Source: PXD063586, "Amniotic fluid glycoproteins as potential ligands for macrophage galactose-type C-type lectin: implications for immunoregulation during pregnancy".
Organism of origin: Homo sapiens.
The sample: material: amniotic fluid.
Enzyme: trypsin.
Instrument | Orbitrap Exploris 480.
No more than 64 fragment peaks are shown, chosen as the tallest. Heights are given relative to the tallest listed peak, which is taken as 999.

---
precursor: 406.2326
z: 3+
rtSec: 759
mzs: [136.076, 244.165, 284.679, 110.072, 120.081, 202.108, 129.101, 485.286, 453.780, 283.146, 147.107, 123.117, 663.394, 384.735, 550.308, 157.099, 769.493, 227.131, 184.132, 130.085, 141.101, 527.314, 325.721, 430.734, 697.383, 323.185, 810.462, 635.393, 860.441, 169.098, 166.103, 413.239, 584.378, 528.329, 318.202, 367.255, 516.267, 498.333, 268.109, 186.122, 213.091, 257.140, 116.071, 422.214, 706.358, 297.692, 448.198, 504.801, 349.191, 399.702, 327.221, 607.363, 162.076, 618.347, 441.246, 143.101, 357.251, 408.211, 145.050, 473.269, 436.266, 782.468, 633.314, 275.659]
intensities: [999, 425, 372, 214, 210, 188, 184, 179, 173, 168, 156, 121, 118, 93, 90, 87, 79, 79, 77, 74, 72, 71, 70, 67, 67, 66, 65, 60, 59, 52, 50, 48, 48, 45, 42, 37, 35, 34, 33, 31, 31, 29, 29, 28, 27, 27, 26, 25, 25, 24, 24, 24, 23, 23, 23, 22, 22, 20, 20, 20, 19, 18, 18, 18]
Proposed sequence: YFHK(+57.02)LNIPK
How sure: 0.90
Modified residues: carbamidomethylation on K4 | Chemical formula: C59H89N15O13 | Calculated monoisotopic mass: 1215.6764 Da | Mass error: -0.4 ppm | Backbone bonds with an ion: 6 of 8 | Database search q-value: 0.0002 | Protein: Apolipoprotein B-100 (APOB, P04114) | Taxon: Homo sapiens | Order not shown by the fragments: L5-N6, P8-K9
Labelled peaks: {"136.076": "Y immonium", "244.165": "y2", "110.072": "H immonium", "120.081": "F immonium", "129.101": "y1-H2O", "453.780": "y7²⁺", "283.146": "a2", "550.308": "int. HK(+57.02)LN", "769.493": "y6", "130.085": "y1-NH3", "527.314": "y8²⁺", "323.185": "int. HK(+57.02)", "860.441": "b6", "584.378": "y5", "422.214": "b6-NH3²⁺", "448.198": "b3", "357.251": "y3", "436.266": "int. HK(+57.02)L", "633.314": "b4"}